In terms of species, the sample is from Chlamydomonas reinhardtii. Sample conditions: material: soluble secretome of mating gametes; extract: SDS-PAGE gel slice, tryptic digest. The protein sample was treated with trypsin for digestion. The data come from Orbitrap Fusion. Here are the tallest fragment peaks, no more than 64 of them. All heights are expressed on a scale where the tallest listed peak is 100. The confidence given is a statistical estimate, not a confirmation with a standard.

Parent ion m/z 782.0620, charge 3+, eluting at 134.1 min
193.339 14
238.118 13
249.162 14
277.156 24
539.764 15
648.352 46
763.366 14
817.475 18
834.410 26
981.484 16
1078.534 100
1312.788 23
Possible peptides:
1. DAAAWQVVAPSAVPFADFQTPR - weak, 60%
Measured neutral mass: 2343.164 Da
Marked peaks:
mz,ion
648.352,y5
763.366,y6
834.410,y7
981.484,y8
1078.534,y9
539.764,y9++